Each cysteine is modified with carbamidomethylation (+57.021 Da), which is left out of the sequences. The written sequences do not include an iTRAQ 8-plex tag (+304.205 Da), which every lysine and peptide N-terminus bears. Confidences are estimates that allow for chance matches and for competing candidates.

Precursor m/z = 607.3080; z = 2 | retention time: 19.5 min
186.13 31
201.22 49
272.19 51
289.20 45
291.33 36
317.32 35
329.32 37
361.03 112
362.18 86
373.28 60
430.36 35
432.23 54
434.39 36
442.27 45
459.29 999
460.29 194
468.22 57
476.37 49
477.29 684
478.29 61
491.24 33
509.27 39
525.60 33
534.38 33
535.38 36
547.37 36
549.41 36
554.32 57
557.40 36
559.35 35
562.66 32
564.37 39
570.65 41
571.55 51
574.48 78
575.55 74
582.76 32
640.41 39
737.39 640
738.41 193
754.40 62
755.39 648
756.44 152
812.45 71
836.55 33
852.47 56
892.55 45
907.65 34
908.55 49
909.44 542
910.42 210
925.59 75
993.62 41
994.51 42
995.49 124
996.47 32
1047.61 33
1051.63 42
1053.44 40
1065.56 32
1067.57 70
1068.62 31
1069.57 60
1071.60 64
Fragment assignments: 272.19 [y3-NH3], 289.20 [y3], 442.27 [y5-NH3], 459.29 [y5], 460.29 [y5 isotope], 477.29 [b2], 478.29 [b2 isotope], 557.40 [y6-NH3], 640.41 [b3], 737.39 [y7], 738.41 [y7 isotope], 755.39 [b4], 756.44 [b4 isotope], 812.45 [b5], 852.47 [y8], 925.59 [b6]
Possible identities:
#1 GDYDGIGGR (very strong)
Modifications: only the fixed ones
Molecular formula: C44[13C]7H80N15[15N]O18
Share of listed intensity explained: 58%
Cleavages seen: 6 of 8
Precursor neutral mass: 1212.601 Da

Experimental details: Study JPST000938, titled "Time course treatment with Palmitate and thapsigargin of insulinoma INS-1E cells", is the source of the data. Source organism: Rattus rattus. The sample: material: INS-1E insulinoma cells; strain: INS-1E. For digestion, trypsin was used. The mass spectrometer used was LTQ Orbitrap Velos, with CID as the fragmentation method. Expect fragment mass errors of up to 0.5 m/z.